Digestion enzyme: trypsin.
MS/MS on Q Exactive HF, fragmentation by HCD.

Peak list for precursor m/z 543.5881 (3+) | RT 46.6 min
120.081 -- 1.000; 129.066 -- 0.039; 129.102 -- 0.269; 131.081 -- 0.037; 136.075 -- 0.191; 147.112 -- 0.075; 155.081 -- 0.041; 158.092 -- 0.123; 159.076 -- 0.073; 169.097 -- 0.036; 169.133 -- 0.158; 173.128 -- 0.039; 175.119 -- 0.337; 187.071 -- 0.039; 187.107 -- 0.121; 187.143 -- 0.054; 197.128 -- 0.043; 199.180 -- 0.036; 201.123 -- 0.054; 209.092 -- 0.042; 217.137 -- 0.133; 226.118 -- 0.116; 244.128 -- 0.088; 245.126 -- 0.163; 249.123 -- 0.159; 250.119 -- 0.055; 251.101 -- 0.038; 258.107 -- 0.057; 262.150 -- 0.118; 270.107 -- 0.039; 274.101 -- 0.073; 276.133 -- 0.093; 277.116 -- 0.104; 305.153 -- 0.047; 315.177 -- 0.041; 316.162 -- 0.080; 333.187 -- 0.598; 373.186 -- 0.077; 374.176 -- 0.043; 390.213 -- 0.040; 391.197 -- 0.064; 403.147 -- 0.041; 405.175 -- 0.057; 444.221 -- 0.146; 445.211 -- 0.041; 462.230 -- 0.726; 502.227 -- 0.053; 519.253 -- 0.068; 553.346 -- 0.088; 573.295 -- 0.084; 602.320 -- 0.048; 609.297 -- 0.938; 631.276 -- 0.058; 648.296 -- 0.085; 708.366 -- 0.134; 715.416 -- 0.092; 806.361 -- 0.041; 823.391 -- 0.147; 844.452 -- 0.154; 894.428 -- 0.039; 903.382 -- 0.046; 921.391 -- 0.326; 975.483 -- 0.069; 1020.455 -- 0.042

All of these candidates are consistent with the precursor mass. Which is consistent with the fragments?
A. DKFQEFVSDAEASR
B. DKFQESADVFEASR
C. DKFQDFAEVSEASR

Choose B, DKFQESADVFEASR.

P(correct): 98%
Ions assigned:
120.081  imm F
131.081  SA-CO internal
158.092  y1-NH3
159.076  SA internal
175.119  y1
187.071  AD internal
226.118  b2-H2O
244.128  b2
245.126  y2-NH3
249.123  FE-CO internal
258.107  QE internal
262.150  y2
274.101  SAD internal
276.133  FQ internal
277.116  FE internal
305.153  y5++
315.177  y3-H2O
316.162  y3-NH3
333.187  y3
373.186  b3-H2O
391.197  b3
403.147  ESAD internal
405.175  FQE internal
444.221  y4-H2O
462.230  y4
502.227  b4-NH3
519.253  b4
609.297  y5
631.276  b5-NH3
648.296  b5
708.366  y6
806.361  b7
823.391  y7
894.428  y8
903.382  b8-H2O
921.391  b8
1020.455  b9